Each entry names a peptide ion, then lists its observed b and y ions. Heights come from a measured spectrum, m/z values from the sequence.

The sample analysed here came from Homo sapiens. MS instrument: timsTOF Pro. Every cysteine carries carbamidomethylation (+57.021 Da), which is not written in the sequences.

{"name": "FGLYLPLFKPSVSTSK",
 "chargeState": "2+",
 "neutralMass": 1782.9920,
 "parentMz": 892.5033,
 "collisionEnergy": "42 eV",
 "ions": {"205.097": [224, "b2"], "318.181": [808, "b3"], "335.193": [32, "y3"], "422.225": [260, "y4"], "481.245": [798, "b4"], "521.293": [240, "y5"], "594.329": [853, "b5"], "608.325": [84, "y6"], "691.381": [340, "b6"], "705.378": [999, "y7"], "804.465": [156, "b7"], "833.473": [545, "y8"], "951.534": [246, "b8"], "980.541": [253, "y9"], "1079.629": [81, "b9"], "1093.625": [302, "y10"], "1190.678": [895, "y11"], "1303.762": [84, "y12"], "1449.814": [136, "b13"]}}

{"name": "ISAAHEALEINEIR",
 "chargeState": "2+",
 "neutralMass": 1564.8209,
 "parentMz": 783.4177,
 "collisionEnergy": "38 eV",
 "ions": {"288.203": [988, "y2"], "343.198": [908, "b4"], "480.257": [999, "b5"], "609.299": [624, "b6"], "644.373": [556, "y5"], "680.336": [511, "b7"], "773.415": [136, "y6"], "793.420": [534, "b8"], "886.499": [659, "y7"], "957.536": [114, "y8"], "1035.547": [556, "b10"], "1086.579": [340, "y9"], "1149.590": [284, "b11"], "1223.638": [125, "y10"], "1278.632": [454, "b12"]}}

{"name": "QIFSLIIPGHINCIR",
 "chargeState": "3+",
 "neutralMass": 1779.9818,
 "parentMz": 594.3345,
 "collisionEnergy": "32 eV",
 "ions": {"242.150": [113, "b2"], "288.203": [136, "y2"], "389.218": [90, "b3"], "406.713": [313, "y6^2"], "435.224": [234, "y7^2"], "448.234": [118, "y3"], "476.250": [123, "b4"], "483.751": [999, "y8^2"], "540.293": [275, "y9^2"], "562.277": [360, "y4"], "589.334": [126, "b5"], "596.835": [262, "y10^2"], "653.377": [154, "y11^2"], "667.385": [167, "b12^2"], "675.361": [149, "y5"], "696.893": [259, "y12^2"], "812.420": [103, "y6"], "826.969": [98, "y14^2"], "869.441": [218, "y7"], "966.494": [914, "y8"], "1079.578": [157, "y9"], "1192.662": [108, "y10"]}}

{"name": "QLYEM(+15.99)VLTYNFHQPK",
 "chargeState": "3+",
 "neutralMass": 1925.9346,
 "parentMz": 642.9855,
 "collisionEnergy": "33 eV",
 "ions": {"405.213": [983, "b3"], "509.283": [435, "y4"], "517.756": [177, "y8^2"], "534.256": [919, "b4"], "574.298": [854, "y9^2"], "681.291": [983, "b5"], "770.394": [999, "y6"], "842.395": [370, "b13^2"], "933.458": [790, "y7"], "1034.505": [660, "y8"], "1147.589": [644, "y9"], "1246.658": [403, "y10"]}}

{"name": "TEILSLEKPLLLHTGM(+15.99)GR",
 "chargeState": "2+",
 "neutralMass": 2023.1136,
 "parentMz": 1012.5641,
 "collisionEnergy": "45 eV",
 "ions": {"344.182": [412, "b3"], "436.197": [314, "y4"], "457.266": [325, "b4"], "537.245": [540, "y5"], "544.298": [209, "b5"], "657.382": [441, "b6"], "674.304": [250, "y6"], "786.424": [290, "b7"], "787.388": [58, "y7"], "914.519": [180, "b8"], "1013.556": [999, "y9"], "1110.609": [267, "y10"], "1350.824": [58, "b12"], "1367.746": [151, "y12"]}}

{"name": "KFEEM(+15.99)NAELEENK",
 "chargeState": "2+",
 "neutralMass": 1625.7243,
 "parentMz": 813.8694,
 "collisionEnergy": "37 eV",
 "ions": {"390.198": [714, "y3"], "405.213": [480, "b3"], "519.241": [843, "y4"], "534.256": [298, "b4"], "632.325": [999, "y5"], "681.291": [350, "b5"], "761.368": [519, "y6"], "832.405": [298, "y7"], "946.448": [272, "y8"], "995.414": [675, "b8"], "1093.483": [130, "y9"], "1237.541": [675, "b10"], "1351.568": [636, "y11"]}}

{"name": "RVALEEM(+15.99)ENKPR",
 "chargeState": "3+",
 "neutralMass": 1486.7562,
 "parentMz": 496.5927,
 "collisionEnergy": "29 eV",
 "ions": {"272.172": [328, "y2"], "322.180": [531, "y5^2"], "327.214": [608, "b3"], "400.267": [363, "y3"], "440.298": [440, "b4"], "460.219": [734, "y7^2"], "487.734": [412, "b8^2"], "514.310": [230, "y4"], "569.341": [475, "b5"], "581.282": [189, "y9^2"], "608.803": [622, "b10^2"], "643.352": [286, "y5"], "698.383": [999, "b6"], "790.388": [217, "y6"], "974.461": [377, "b8"]}}

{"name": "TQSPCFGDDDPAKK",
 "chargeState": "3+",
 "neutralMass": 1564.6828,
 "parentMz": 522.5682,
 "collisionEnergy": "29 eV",
 "ions": {"222.152": [418, "y4^2"], "230.114": [352, "b2"], "275.208": [221, "y2"], "317.146": [152, "b3"], "346.245": [200, "y3"], "394.693": [259, "y7^2"], "414.198": [249, "b4"], "423.204": [147, "y8^2"], "443.298": [999, "y4"], "496.738": [449, "y9^2"], "558.325": [259, "y5"], "574.229": [292, "b5"], "576.753": [228, "y10^2"], "625.280": [281, "y11^2"], "668.796": [167, "y12^2"], "673.352": [117, "y6"], "710.296": [119, "b13^2"], "721.297": [35, "b6"], "778.319": [51, "b7"], "788.378": [56, "y7"], "845.400": [454, "y8"], "992.468": [203, "y9"], "1152.499": [140, "y10"], "1249.552": [30, "y11"], "1291.490": [86, "b12"]}}

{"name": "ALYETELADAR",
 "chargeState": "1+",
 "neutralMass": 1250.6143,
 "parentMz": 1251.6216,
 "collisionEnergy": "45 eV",
 "ions": {"246.156": [999, "y2"], "545.304": [282, "y5"], "674.347": [177, "y6"], "707.325": [403, "b6"], "775.394": [81, "y7"], "820.409": [459, "b7"]}}

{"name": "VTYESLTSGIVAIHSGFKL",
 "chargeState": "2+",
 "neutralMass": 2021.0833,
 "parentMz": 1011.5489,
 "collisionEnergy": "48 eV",
 "ions": {"364.187": [233, "b3"], "407.265": [630, "y3"], "464.287": [262, "y4"], "493.229": [766, "b4"], "551.319": [485, "y5"], "580.261": [359, "b5"], "688.378": [999, "y6"], "693.345": [795, "b6"], "794.393": [514, "b7"], "801.462": [572, "y7"], "872.499": [242, "y8"], "881.425": [359, "b8"], "938.447": [466, "b9"], "971.567": [611, "y9"], "1051.531": [97, "b10"], "1141.673": [349, "y11"], "1150.599": [562, "b11"], "1228.705": [233, "y12"], "1329.753": [262, "y13"], "1334.720": [582, "b13"], "1442.837": [97, "y14"], "1529.869": [301, "y15"]}}

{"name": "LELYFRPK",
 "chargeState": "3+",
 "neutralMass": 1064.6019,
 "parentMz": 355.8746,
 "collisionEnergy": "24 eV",
 "ions": {"244.166": [597, "y2"], "355.703": [419, "y5^2"], "356.218": [333, "b3"], "400.267": [557, "y3"], "547.335": [919, "y4"], "710.398": [999, "y5"], "823.482": [402, "y6"]}}

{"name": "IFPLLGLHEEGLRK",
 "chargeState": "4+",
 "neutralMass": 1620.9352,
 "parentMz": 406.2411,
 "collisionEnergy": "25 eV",
 "ions": {"261.160": [477, "b2"], "434.735": [637, "y7^2"], "473.319": [327, "y4"], "491.277": [999, "y8^2"], "519.788": [902, "y9^2"], "576.330": [911, "y10^2"], "602.362": [186, "y5"], "632.872": [937, "y11^2"], "731.405": [115, "y6"], "868.464": [203, "y7"], "1038.569": [88, "y9"]}}

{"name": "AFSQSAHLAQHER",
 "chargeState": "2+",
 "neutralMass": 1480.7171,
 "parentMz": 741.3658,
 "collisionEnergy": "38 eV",
 "ions": {"441.220": [999, "y3"], "521.235": [783, "b5"], "569.279": [490, "y4"], "640.316": [685, "y5"], "753.400": [666, "y6"], "842.416": [284, "b8"], "890.459": [264, "y7"], "913.453": [480, "b9"], "961.496": [362, "y8"], "1048.528": [441, "y9"], "1178.570": [98, "b11"], "1263.619": [108, "y11"]}}